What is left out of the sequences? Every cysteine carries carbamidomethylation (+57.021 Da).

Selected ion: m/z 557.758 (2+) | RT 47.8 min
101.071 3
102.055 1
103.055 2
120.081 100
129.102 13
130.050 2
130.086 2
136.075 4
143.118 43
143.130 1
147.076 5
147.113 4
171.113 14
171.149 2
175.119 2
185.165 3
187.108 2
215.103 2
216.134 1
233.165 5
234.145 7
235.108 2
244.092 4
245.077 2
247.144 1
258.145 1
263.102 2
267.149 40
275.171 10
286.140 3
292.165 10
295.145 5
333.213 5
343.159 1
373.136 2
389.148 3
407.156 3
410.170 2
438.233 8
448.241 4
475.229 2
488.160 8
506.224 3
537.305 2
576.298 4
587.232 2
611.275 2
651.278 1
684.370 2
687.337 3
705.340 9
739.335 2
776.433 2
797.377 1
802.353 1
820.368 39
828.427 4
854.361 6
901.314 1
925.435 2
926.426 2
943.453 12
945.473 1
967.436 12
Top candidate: FFDEQDVSK - 0.99
Modified residues: none | Elemental formula: C50H71N11O18 | Theoretical neutral mass: 1113.4979 Da | Matched intensity: 62% | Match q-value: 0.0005 | From protein: Filament-like plant protein (AXG93_3253s1060, A0A176WR06) | Precursor neutral mass: 1113.501 Da | Stretches of unproven order: none
Peaks accounted for:
147.113	y1
234.145	y2
333.213	y3
448.241	y4
576.298	y5
705.340	y6
820.368	y7
967.436	y8
295.145	b2
410.170	b3
129.102	y1-H2O
130.086	y1-NH3
216.134	y2-H2O
687.337	y6-H2O
802.353	y7-H2O
267.149	a2
187.108	int VS
215.103	int DV
235.108	int FD-CO
244.092	int QD
245.077	int DE
263.102	int FD
343.159	int QDV
373.136	int DEQ
488.160	int DEQD
101.071	Q immonium
102.055	E immonium
120.081	F immonium

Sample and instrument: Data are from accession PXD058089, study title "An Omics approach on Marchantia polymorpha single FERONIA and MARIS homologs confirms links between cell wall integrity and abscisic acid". Material from Marchantia polymorpha was analysed. Digestion protease: trypsin. The mass spectrometer used was Q Exactive Plus, with HCD as the fragmentation method.